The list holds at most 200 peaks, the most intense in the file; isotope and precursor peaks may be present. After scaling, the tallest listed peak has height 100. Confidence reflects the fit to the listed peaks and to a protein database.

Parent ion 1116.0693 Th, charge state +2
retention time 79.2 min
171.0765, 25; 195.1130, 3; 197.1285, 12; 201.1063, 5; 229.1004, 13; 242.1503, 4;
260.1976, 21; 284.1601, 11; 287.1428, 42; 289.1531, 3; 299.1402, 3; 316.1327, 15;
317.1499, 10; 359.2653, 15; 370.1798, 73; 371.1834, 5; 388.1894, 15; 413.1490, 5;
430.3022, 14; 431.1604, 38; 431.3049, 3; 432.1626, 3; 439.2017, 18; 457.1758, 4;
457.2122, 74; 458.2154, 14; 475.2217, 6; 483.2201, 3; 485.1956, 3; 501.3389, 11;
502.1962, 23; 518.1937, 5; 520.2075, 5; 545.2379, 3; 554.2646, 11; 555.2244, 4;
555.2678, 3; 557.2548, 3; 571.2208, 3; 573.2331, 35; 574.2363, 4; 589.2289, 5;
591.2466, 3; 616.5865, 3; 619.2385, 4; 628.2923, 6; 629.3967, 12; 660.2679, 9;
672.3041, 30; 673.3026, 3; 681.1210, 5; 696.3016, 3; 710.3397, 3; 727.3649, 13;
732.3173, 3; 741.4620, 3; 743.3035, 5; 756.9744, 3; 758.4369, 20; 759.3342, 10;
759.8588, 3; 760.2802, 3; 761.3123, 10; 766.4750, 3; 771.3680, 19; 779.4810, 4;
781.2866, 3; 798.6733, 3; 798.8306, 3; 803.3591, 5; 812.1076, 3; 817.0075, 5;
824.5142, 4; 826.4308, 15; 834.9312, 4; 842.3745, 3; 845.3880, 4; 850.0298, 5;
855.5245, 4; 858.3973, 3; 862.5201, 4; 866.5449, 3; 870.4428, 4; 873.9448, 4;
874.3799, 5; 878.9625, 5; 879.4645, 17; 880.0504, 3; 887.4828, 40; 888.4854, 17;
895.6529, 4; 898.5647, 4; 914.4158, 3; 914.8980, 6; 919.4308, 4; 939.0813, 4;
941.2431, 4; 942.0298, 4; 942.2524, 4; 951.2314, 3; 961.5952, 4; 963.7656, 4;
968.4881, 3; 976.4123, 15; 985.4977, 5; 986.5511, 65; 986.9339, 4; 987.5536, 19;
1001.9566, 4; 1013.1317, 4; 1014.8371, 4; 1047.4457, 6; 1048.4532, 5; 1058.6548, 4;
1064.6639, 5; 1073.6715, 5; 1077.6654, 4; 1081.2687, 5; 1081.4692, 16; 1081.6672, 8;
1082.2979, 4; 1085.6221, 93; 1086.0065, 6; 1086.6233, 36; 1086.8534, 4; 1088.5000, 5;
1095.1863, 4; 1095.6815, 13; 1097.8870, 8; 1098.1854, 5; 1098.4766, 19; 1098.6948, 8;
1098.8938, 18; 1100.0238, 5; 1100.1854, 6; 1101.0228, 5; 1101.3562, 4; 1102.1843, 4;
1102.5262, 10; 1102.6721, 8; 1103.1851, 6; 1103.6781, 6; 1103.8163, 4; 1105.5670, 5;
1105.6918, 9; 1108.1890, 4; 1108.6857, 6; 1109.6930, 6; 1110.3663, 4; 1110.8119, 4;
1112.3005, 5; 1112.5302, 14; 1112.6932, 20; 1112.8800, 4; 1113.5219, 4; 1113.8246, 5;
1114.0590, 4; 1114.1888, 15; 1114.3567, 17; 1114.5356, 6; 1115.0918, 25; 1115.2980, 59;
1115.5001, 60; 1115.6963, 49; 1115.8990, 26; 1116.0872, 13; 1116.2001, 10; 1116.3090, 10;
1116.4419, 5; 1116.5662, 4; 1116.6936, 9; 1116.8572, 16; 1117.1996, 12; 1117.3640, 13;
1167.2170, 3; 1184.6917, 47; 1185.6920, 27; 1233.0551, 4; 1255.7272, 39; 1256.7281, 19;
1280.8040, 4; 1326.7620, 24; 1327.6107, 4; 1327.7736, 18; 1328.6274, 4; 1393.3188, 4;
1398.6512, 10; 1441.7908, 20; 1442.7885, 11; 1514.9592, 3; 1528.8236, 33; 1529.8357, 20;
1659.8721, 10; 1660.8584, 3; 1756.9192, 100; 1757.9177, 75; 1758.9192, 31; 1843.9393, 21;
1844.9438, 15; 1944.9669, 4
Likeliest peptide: [Acetyl]-MLTSPMSDAAVVVEEQAAVLK 0.99
Mass error: +0.7 ppm; Intensity explained: 53%; Bond coverage: 18 of 20; Precursor neutral mass: 2230.124 Da
Fragment matches:
- y(17), 1756.9192
- y(10), 1085.6221
- y(17) isotope, 1757.9177
- b(4)-H2O, 457.2122
- b(3)-H2O, 370.1798
- y(9), 986.5511
- y(11), 1184.6917
- b(2), 287.1428
- y(8), 887.4828
- y(12), 1255.7272
- PMSD internal, 431.1604
- y(10) isotope, 1086.6233
- PMSDAA internal, 573.2331
- y(15), 1528.8236
- y(17) 2nd isotope, 1758.9192
- y(11) isotope, 1185.6920
- y(13), 1326.7620
- PMSDA internal, 502.1962
- y(2), 260.1976
- y(18), 1843.9393
- y(7), 758.4369
- y(14), 1441.7908
- y(15) isotope, 1529.8357
- y(12) isotope, 1256.7281
- y(9) isotope, 987.5536
- y(13) isotope, 1327.7736
- y(8) isotope, 888.4854
- SPM internal, 316.1327
- y(3), 359.2653
- b(9), 976.4123
- y(18) isotope, 1844.9438
- b(3), 388.1894
- b(4)-H2O isotope, 458.2154
- y(4), 430.3022
- PM internal, 229.1004
- y(6), 629.3967
- y(14) isotope, 1442.7885
- b(5)-H2O, 554.2646
- y(5), 501.3389
- y(16), 1659.8721
- b(4), 475.2217
- b(10), 1047.4457
- b(3)-H2O isotope, 371.1834
- PM-CO internal, 201.1063
- y(17)++, 878.9625
- b(10) isotope, 1048.4532
- AAV internal, 242.1503
- PMSDAA internal isotope, 574.2363
- b(5)-H2O isotope, 555.2678
- y(4) isotope, 431.3049
- PMSD internal isotope, 432.1626

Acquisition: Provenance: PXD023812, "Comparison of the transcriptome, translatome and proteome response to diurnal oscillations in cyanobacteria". Organism: Synechocystis sp. PCC 6803 substr. GT-I. Sample conditions: strain: PCC 6803 substrain GT-I; material: cells; medium: BG-11; setting: turbidostat photobioreactor, artificial day-night light regime, 7% CO2. Peptides were generated by digestion with trypsin. Data were collected with HCD fragmentation on Q Exactive HF.